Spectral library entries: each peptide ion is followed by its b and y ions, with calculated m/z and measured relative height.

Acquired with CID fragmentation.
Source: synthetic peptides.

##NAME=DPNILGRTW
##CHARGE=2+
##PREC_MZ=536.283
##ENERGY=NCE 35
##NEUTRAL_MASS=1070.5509
#mz,Height,annotation
205.097,8.00,y1
213.087,4.00,b2
306.145,6.00,y2
316.679,1.00,y5(2+)
327.130,15.00,b3
430.243,3.00,y7(2+)
434.238,6.00,b8(2+)
440.214,50.00,b4
462.246,9.00,y3
478.769,11.00,y8(2+)
519.267,56.01,y4
553.298,25.00,b5
610.320,2.00,b6
632.352,100.00,y5
745.436,9.00,y6
766.421,6.00,b7
859.478,3.00,y7
867.468,13.00,b8
END

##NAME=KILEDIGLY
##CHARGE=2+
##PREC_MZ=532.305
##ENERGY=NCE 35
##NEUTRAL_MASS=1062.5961
#mz,Height,annotation
182.081,36.01,y1
242.186,1.00,b2
295.165,5.00,y2
352.187,13.00,y3
355.270,6.00,b3
385.226,1.00,b7(2+)
441.768,10.00,b8(2+)
465.271,5.00,y4
484.313,11.00,b4
580.298,6.00,y5
599.340,6.00,b5
709.340,6.00,y6
712.424,27.00,b6
769.445,11.00,b7
822.424,3.00,y7
882.529,100.00,b8
END

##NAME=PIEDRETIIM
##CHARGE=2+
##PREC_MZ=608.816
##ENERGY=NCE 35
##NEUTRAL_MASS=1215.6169
#mz,Height,annotation
211.144,5.00,b2
263.142,20.00,y2
340.187,3.00,b3
370.682,2.00,b6(2+)
376.226,3.00,y3
421.206,13.00,b7(2+)
439.226,6.00,y7(2+)
455.214,4.00,b4
477.748,87.99,b8(2+)
503.747,2.00,y8(2+)
534.290,100.00,b9(2+)
740.357,4.00,b6
762.418,2.00,y6
841.405,12.00,b7
877.445,3.00,y7
954.489,85.99,b8
1006.487,18.99,y8
1067.573,18.01,b9
END

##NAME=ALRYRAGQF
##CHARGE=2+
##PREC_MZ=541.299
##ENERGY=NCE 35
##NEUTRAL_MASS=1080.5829
#mz,Height,annotation
166.086,6.25,y1
185.128,6.25,b2
330.701,31.25,b5(2+)
341.230,25.00,b3
394.730,31.25,b7(2+)
449.238,18.75,y7(2+)
458.759,100.00,b8(2+)
504.293,12.50,b4
505.780,25.00,y8(2+)
578.305,18.75,y5
660.394,12.50,b5
741.368,81.25,y6
788.453,6.25,b7
END

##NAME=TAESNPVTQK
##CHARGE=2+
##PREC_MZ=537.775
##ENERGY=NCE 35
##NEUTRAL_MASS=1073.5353
#mz,Height,annotation
173.092,28.81,b2
275.171,10.17,y2
302.135,23.73,b3
343.695,3.39,y6(2+)
376.219,54.25,y3
387.211,5.08,y7(2+)
389.167,13.56,b4
451.733,54.25,y8(2+)
475.287,6.78,y4
487.251,11.87,y9(2+)
503.210,33.89,b5
572.340,100.00,y5
686.383,44.07,y6
699.331,15.26,b7
773.415,81.35,y7
800.378,6.78,b8
902.458,96.63,y8
928.437,11.87,b9
END